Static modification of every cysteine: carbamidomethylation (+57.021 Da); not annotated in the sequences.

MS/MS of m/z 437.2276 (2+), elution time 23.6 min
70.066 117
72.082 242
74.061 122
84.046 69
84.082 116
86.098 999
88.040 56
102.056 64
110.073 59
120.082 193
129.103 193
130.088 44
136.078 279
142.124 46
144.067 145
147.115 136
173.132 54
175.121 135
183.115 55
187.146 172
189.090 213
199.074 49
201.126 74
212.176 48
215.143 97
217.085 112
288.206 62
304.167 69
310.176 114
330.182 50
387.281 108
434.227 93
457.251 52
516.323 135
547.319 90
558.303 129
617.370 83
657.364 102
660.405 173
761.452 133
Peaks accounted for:
y1 +K	147.115
y2 +Y	310.176
y3 +F	457.251
y4 +T	558.303
y5 +V	657.364
b2 +DT	217.085
y1-H2O	129.103
y1-NH3	130.088
b2-H2O	199.074
a1	88.040
a2	189.090
Imm-V	72.082
Imm-T	74.061
Imm-K-NH3	84.082
Imm-F	120.082
Imm-Y	136.078
Match: DTVTFYK
Est. probability: 99%
Mods: none
Precursor error: +14.5 ppm
Cleavages seen: 5 of 6
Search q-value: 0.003
Source protein: Endoplasmic reticulum resident protein 29 (ERP29, P30040)
Location: 42-48
Organism: Homo sapiens
Measured neutral mass: 872.441 Da
Order taken from the database: D1-T2

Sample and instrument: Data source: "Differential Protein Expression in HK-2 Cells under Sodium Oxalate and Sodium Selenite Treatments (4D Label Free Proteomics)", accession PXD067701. The sample material stems from Homo sapiens. The sample: strain: HK-2; material: cells; treatment: sodium oxalate. Protease for the digest: trypsin. The measurements used Q Exactive as the mass spectrometer and HCD for fragmentation.